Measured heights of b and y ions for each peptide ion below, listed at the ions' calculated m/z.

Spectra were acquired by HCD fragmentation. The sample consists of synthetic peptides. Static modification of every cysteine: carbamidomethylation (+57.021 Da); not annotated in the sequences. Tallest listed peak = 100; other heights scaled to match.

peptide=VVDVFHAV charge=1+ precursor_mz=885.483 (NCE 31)
productMz = 199.144 RelativeIntensity = 9 id = b2 / productMz = 314.171 RelativeIntensity = 69 id = b3 / productMz = 326.182 RelativeIntensity = 100 id = y3
productMz = 413.239 RelativeIntensity = 38 id = b4 / productMz = 473.251 RelativeIntensity = 32 id = y4 / productMz = 560.308 RelativeIntensity = 18 id = b5
productMz = 572.319 RelativeIntensity = 10 id = y5 / productMz = 687.346 RelativeIntensity = 7 id = y6 / productMz = 697.367 RelativeIntensity = 64 id = b6
productMz = 768.404 RelativeIntensity = 43 id = b7 / productMz = 786.414 RelativeIntensity = 8 id = y7

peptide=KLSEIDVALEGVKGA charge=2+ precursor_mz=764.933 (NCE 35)
productMz = 242.186 RelativeIntensity = 19 id = b2 / productMz = 275.171 RelativeIntensity = 100 id = y3 / productMz = 329.218 RelativeIntensity = 6 id = b3
productMz = 374.240 RelativeIntensity = 6 id = y4 / productMz = 428.742 RelativeIntensity = 3 id = b8++ / productMz = 431.261 RelativeIntensity = 23 id = y5
productMz = 458.261 RelativeIntensity = 10 id = b4 / productMz = 560.304 RelativeIntensity = 10 id = y6 / productMz = 571.345 RelativeIntensity = 10 id = b5
productMz = 673.388 RelativeIntensity = 10 id = y7 / productMz = 686.372 RelativeIntensity = 16 id = b6 / productMz = 744.425 RelativeIntensity = 10 id = y8
productMz = 785.440 RelativeIntensity = 16 id = b7 / productMz = 843.493 RelativeIntensity = 6 id = y9 / productMz = 856.477 RelativeIntensity = 26 id = b8
productMz = 958.520 RelativeIntensity = 10 id = y10 / productMz = 969.562 RelativeIntensity = 13 id = b9 / productMz = 1071.604 RelativeIntensity = 6 id = y11
productMz = 1098.604 RelativeIntensity = 3 id = b10 / productMz = 1155.626 RelativeIntensity = 13 id = b11 / productMz = 1254.694 RelativeIntensity = 6 id = b12
productMz = 1287.679 RelativeIntensity = 10 id = y13

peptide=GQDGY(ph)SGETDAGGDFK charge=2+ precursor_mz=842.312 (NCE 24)
productMz = 147.113 RelativeIntensity = 10 id = y1 / productMz = 186.087 RelativeIntensity = 32 id = b2 / productMz = 294.181 RelativeIntensity = 31 id = y2
productMz = 301.114 RelativeIntensity = 26 id = b3 / productMz = 466.230 RelativeIntensity = 6 id = y4 / productMz = 523.251 RelativeIntensity = 32 id = y5
productMz = 594.288 RelativeIntensity = 35 id = y6 / productMz = 601.165 RelativeIntensity = 37 id = b5 / productMz = 688.197 RelativeIntensity = 9 id = b6
productMz = 692.259 RelativeIntensity = 6 id = y13++ / productMz = 709.315 RelativeIntensity = 20 id = y7 / productMz = 749.772 RelativeIntensity = 77 id = y14++
productMz = 810.363 RelativeIntensity = 47 id = y8 / productMz = 813.801 RelativeIntensity = 7 id = y15++ / productMz = 874.261 RelativeIntensity = 7 id = b8
productMz = 939.405 RelativeIntensity = 6 id = y9 / productMz = 996.427 RelativeIntensity = 42 id = y10 / productMz = 1083.459 RelativeIntensity = 100 id = y11
productMz = 1090.336 RelativeIntensity = 7 id = b10 / productMz = 1161.373 RelativeIntensity = 7 id = b11 / productMz = 1326.489 RelativeIntensity = 19 id = y12
productMz = 1383.510 RelativeIntensity = 36 id = y13 / productMz = 1390.443 RelativeIntensity = 18 id = b14 / productMz = 1498.537 RelativeIntensity = 51 id = y14

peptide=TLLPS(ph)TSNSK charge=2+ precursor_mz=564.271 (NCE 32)
productMz = 147.113 RelativeIntensity = 10 id = y1 / productMz = 215.139 RelativeIntensity = 100 id = b2 / productMz = 234.145 RelativeIntensity = 3 id = y2
productMz = 328.223 RelativeIntensity = 4 id = b3 / productMz = 348.188 RelativeIntensity = 3 id = y3 / productMz = 400.663 RelativeIntensity = 52 id = y7++
productMz = 435.220 RelativeIntensity = 2 id = y4 / productMz = 457.205 RelativeIntensity = 13 id = y8++ / productMz = 536.267 RelativeIntensity = 8 id = y5
productMz = 800.319 RelativeIntensity = 11 id = y7 / productMz = 913.403 RelativeIntensity = 7 id = y8

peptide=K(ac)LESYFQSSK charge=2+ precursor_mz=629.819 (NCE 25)
productMz = 147.113 RelativeIntensity = 2 id = y1 / productMz = 234.145 RelativeIntensity = 4 id = y2 / productMz = 284.197 RelativeIntensity = 44 id = b2
productMz = 321.177 RelativeIntensity = 12 id = y3 / productMz = 413.239 RelativeIntensity = 19 id = b3 / productMz = 449.235 RelativeIntensity = 6 id = y4
productMz = 500.271 RelativeIntensity = 5 id = b4 / productMz = 596.304 RelativeIntensity = 12 id = y5 / productMz = 663.335 RelativeIntensity = 2 id = b5
productMz = 759.367 RelativeIntensity = 10 id = y6 / productMz = 810.403 RelativeIntensity = 2 id = b6 / productMz = 846.399 RelativeIntensity = 34 id = y7
productMz = 938.462 RelativeIntensity = 3 id = b7 / productMz = 975.442 RelativeIntensity = 100 id = y8 / productMz = 1088.526 RelativeIntensity = 16 id = y9

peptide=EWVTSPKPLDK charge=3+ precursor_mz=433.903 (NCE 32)
productMz = 147.113 RelativeIntensity = 28 id = y1 / productMz = 236.642 RelativeIntensity = 3 id = y4++ / productMz = 262.140 RelativeIntensity = 22 id = y2
productMz = 300.689 RelativeIntensity = 3 id = y5++ / productMz = 316.129 RelativeIntensity = 3 id = b2 / productMz = 349.216 RelativeIntensity = 72 id = y6++
productMz = 375.224 RelativeIntensity = 6 id = y3 / productMz = 392.732 RelativeIntensity = 66 id = y7++ / productMz = 443.256 RelativeIntensity = 43 id = y8++
productMz = 472.277 RelativeIntensity = 100 id = y4 / productMz = 492.790 RelativeIntensity = 28 id = y9++ / productMz = 519.785 RelativeIntensity = 3 id = b9++
productMz = 585.830 RelativeIntensity = 1 id = y10++ / productMz = 600.372 RelativeIntensity = 14 id = y5 / productMz = 697.424 RelativeIntensity = 61 id = y6
productMz = 784.456 RelativeIntensity = 25 id = y7 / productMz = 885.504 RelativeIntensity = 14 id = y8

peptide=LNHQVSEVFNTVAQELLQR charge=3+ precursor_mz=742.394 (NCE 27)
productMz = 175.119 RelativeIntensity = 11 id = y1 / productMz = 303.178 RelativeIntensity = 17 id = y2 / productMz = 365.193 RelativeIntensity = 3 id = b3
productMz = 393.727 RelativeIntensity = 3 id = y6++ / productMz = 404.701 RelativeIntensity = 3 id = b7++ / productMz = 416.262 RelativeIntensity = 20 id = y3
productMz = 429.246 RelativeIntensity = 4 id = y7++ / productMz = 454.235 RelativeIntensity = 5 id = b8++ / productMz = 478.780 RelativeIntensity = 2 id = y8++
productMz = 493.252 RelativeIntensity = 4 id = b4 / productMz = 527.769 RelativeIntensity = 3 id = b9++ / productMz = 529.346 RelativeIntensity = 15 id = y4
productMz = 584.791 RelativeIntensity = 8 id = b10++ / productMz = 592.320 RelativeIntensity = 10 id = b5 / productMz = 635.315 RelativeIntensity = 30 id = b11++
productMz = 658.388 RelativeIntensity = 23 id = y5 / productMz = 679.352 RelativeIntensity = 3 id = b6 / productMz = 684.849 RelativeIntensity = 3 id = b12++
productMz = 720.367 RelativeIntensity = 3 id = b13++ / productMz = 784.397 RelativeIntensity = 1 id = b14++ / productMz = 786.447 RelativeIntensity = 35 id = y6
productMz = 808.395 RelativeIntensity = 11 id = b7 / productMz = 848.918 RelativeIntensity = 6 id = b15++ / productMz = 857.484 RelativeIntensity = 100 id = y7
productMz = 905.460 RelativeIntensity = 1 id = b16++ / productMz = 907.463 RelativeIntensity = 29 id = b8 / productMz = 956.552 RelativeIntensity = 24 id = y8
productMz = 1054.532 RelativeIntensity = 13 id = b9 / productMz = 1056.545 RelativeIntensity = 2 id = y18++ / productMz = 1057.600 RelativeIntensity = 10 id = y9
productMz = 1168.575 RelativeIntensity = 5 id = b10 / productMz = 1171.643 RelativeIntensity = 9 id = y10 / productMz = 1269.622 RelativeIntensity = 4 id = b11
productMz = 1318.711 RelativeIntensity = 2 id = y11 / productMz = 1368.691 RelativeIntensity = 2 id = b12 / productMz = 1439.728 RelativeIntensity = 2 id = b13

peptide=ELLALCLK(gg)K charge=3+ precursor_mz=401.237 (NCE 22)
productMz = 147.113 RelativeIntensity = 10 id = y1 / productMz = 243.134 RelativeIntensity = 14 id = b2 / productMz = 251.671 RelativeIntensity = 1 id = y3++
productMz = 331.686 RelativeIntensity = 43 id = y4++ / productMz = 388.228 RelativeIntensity = 100 id = y5++ / productMz = 389.251 RelativeIntensity = 21 id = y2
productMz = 423.747 RelativeIntensity = 92 id = y6++ / productMz = 427.255 RelativeIntensity = 7 id = b4 / productMz = 480.289 RelativeIntensity = 81 id = y7++
productMz = 502.335 RelativeIntensity = 50 id = y3 / productMz = 536.831 RelativeIntensity = 2 id = y8++ / productMz = 540.339 RelativeIntensity = 3 id = b5
productMz = 662.365 RelativeIntensity = 89 id = y4 / productMz = 700.370 RelativeIntensity = 5 id = b6 / productMz = 775.449 RelativeIntensity = 34 id = y5
productMz = 813.454 RelativeIntensity = 3 id = b7 / productMz = 846.487 RelativeIntensity = 14 id = y6

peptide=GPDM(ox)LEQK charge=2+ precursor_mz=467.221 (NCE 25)
productMz = 147.113 RelativeIntensity = 38 id = y1 / productMz = 155.081 RelativeIntensity = 29 id = b2 / productMz = 270.108 RelativeIntensity = 25 id = b3
productMz = 275.171 RelativeIntensity = 37 id = y2 / productMz = 390.184 RelativeIntensity = 2 id = y6++ / productMz = 404.214 RelativeIntensity = 25 id = y3
productMz = 417.144 RelativeIntensity = 13 id = b4 / productMz = 438.710 RelativeIntensity = 100 id = y7++ / productMz = 517.298 RelativeIntensity = 26 id = y4
productMz = 530.228 RelativeIntensity = 10 id = b5 / productMz = 659.271 RelativeIntensity = 18 id = b6 / productMz = 664.333 RelativeIntensity = 23 id = y5
productMz = 779.360 RelativeIntensity = 85 id = y6 / productMz = 787.329 RelativeIntensity = 10 id = b7

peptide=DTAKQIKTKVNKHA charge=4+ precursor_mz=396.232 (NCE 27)
productMz = 217.082 RelativeIntensity = 12 id = b2 / productMz = 227.114 RelativeIntensity = 22 id = y2 / productMz = 355.209 RelativeIntensity = 2 id = y3
productMz = 399.235 RelativeIntensity = 13 id = y7++ / productMz = 432.270 RelativeIntensity = 34 id = y11+++ / productMz = 452.605 RelativeIntensity = 5 id = b12+++
productMz = 455.949 RelativeIntensity = 100 id = y12+++ / productMz = 463.283 RelativeIntensity = 12 id = y8++ / productMz = 469.252 RelativeIntensity = 6 id = y4
productMz = 489.632 RelativeIntensity = 23 id = y13+++ / productMz = 498.291 RelativeIntensity = 12 id = b13+++ / productMz = 507.801 RelativeIntensity = 3 id = b9++
productMz = 519.825 RelativeIntensity = 11 id = y9++ / productMz = 544.273 RelativeIntensity = 5 id = b5 / productMz = 568.320 RelativeIntensity = 4 id = y5
productMz = 583.854 RelativeIntensity = 20 id = y10++ / productMz = 647.901 RelativeIntensity = 6 id = y11++ / productMz = 657.357 RelativeIntensity = 3 id = b6
productMz = 678.404 RelativeIntensity = 6 id = b12++ / productMz = 696.415 RelativeIntensity = 3 id = y6 / productMz = 797.463 RelativeIntensity = 4 id = y7

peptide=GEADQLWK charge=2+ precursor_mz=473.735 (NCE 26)
productMz = 147.113 RelativeIntensity = 14 id = y1 / productMz = 187.071 RelativeIntensity = 51 id = b2 / productMz = 258.108 RelativeIntensity = 5 id = b3
productMz = 333.192 RelativeIntensity = 24 id = y2 / productMz = 373.135 RelativeIntensity = 2 id = b4 / productMz = 380.703 RelativeIntensity = 3 id = y6++
productMz = 446.276 RelativeIntensity = 8 id = y3 / productMz = 574.335 RelativeIntensity = 11 id = y4 / productMz = 614.278 RelativeIntensity = 5 id = b6
productMz = 689.362 RelativeIntensity = 25 id = y5 / productMz = 760.399 RelativeIntensity = 100 id = y6 / productMz = 800.357 RelativeIntensity = 1 id = b7

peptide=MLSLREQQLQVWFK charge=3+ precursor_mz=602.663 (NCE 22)
productMz = 245.132 RelativeIntensity = 17 id = b2 / productMz = 294.181 RelativeIntensity = 2 id = y2 / productMz = 332.164 RelativeIntensity = 1 id = b3
productMz = 429.729 RelativeIntensity = 1 id = b7++ / productMz = 480.261 RelativeIntensity = 2 id = y3 / productMz = 493.758 RelativeIntensity = 3 id = b8++
productMz = 550.300 RelativeIntensity = 1 id = b9++ / productMz = 579.329 RelativeIntensity = 3 id = y4 / productMz = 603.319 RelativeIntensity = 30 id = y9++
productMz = 614.329 RelativeIntensity = 2 id = b10++ / productMz = 681.370 RelativeIntensity = 3 id = y10++ / productMz = 707.388 RelativeIntensity = 5 id = y5
productMz = 737.912 RelativeIntensity = 6 id = y11++ / productMz = 781.428 RelativeIntensity = 100 id = y12++ / productMz = 820.472 RelativeIntensity = 3 id = y6
productMz = 837.970 RelativeIntensity = 25 id = y13++ / productMz = 986.509 RelativeIntensity = 1 id = b8